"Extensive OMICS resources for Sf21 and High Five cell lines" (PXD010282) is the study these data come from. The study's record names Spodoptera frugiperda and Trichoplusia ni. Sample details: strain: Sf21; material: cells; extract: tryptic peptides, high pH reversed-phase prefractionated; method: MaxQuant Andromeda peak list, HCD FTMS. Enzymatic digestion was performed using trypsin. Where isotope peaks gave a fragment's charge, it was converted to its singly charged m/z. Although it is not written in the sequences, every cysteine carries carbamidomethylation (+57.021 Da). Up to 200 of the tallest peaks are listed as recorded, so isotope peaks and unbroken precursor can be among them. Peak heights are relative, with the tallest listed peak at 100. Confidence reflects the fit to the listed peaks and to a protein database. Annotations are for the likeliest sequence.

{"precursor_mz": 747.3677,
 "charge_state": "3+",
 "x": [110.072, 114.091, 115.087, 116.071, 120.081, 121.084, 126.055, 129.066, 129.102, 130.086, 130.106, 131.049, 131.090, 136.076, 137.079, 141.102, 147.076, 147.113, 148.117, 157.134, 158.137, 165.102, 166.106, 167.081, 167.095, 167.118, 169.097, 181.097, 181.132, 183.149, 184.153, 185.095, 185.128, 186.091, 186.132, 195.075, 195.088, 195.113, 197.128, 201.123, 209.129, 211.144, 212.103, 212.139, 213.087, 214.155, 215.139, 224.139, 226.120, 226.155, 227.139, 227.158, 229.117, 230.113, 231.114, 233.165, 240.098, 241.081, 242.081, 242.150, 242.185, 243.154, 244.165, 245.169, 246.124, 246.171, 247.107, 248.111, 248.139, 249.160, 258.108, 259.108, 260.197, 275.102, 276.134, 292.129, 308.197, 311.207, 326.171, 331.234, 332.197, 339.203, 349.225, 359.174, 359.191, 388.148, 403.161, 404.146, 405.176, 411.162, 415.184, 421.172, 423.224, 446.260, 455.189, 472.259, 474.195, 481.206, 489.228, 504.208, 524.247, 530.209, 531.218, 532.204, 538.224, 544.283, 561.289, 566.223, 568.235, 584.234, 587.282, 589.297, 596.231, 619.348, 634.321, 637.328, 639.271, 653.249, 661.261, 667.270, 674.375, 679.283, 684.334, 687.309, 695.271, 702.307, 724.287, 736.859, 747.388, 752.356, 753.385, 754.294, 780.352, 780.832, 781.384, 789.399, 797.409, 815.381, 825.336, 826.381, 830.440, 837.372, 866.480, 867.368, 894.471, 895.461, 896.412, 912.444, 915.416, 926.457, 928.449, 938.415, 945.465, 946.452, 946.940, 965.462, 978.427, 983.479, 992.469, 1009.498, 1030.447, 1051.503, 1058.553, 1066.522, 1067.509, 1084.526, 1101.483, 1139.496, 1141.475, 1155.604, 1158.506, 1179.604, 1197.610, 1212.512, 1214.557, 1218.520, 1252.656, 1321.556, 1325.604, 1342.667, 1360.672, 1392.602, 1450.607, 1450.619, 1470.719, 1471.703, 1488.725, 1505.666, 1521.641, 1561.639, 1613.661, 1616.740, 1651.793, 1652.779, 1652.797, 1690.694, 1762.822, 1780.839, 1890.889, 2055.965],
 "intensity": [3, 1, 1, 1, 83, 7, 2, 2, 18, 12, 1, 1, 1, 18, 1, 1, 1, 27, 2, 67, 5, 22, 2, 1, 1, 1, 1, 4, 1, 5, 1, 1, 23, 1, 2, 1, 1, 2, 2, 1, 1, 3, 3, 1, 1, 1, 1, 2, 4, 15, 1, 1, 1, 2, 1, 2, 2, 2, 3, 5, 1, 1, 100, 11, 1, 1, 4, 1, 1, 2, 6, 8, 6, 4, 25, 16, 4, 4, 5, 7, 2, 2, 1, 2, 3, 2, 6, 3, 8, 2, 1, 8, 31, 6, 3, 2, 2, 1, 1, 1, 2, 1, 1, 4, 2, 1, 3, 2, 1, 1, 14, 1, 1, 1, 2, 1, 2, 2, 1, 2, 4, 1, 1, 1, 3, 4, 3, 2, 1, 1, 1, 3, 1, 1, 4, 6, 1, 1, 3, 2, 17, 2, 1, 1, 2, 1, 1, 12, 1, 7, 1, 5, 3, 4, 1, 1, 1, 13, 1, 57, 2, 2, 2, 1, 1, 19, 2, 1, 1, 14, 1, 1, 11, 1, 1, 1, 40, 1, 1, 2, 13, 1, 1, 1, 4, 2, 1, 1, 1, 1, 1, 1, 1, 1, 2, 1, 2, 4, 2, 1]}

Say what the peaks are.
[(147.113, "y1"), (260.197, "y2"), (331.234, "y3"), (446.260, "y4"), (561.289, "y5"), (674.375, "y6"), (789.399, "y7"), (926.457, "y8"), (983.479, "y9"), (1084.526, "y10"), (1197.610, "y11"), (1360.672, "y12"), (1488.725, "y13"), (1651.793, "y14"), (1780.839, "y15"), (2055.965, "y17"), (185.128, "b2"), (332.197, "b3"), (589.297, "b5"), (752.356, "b6"), (129.102, "y1-H2O"), (130.086, "y1-NH3"), (242.185, "y2-H2O"), (965.462, "y9-H2O"), (1066.522, "y10-H2O"), (1067.509, "y10-NH3"), (1179.604, "y11-H2O"), (1342.667, "y12-H2O"), (1470.719, "y13-H2O"), (1471.703, "y13-NH3"), (1762.822, "y15-H2O"), (1890.889, "y16-H2O"), (167.118, "b2-H2O"), (157.134, "a2"), (403.161, "internal QEY-H2O"), (405.176, "internal FQE"), (411.162, "internal TGHD"), (415.184, "internal IDDA"), (421.172, "internal QEY"), (455.189, "internal YQY"), (481.206, "internal HDID"), (584.234, "internal EYQY"), (110.072, "imm(H)"), (120.081, "imm(F)"), (136.076, "imm(Y)"), (121.084, "imm(F) M+1"), (130.106, "y1-H2O M+1"), (131.090, "y1-NH3 M+1"), (137.079, "imm(Y) M+1"), (148.117, "y1 M+1"), (158.137, "a2 M+1"), (186.132, "b2 M+1")]

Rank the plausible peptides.
AIFQEYQYLTGHDIDDAIK, 0.99

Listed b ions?
b2, b3, b5 and b6.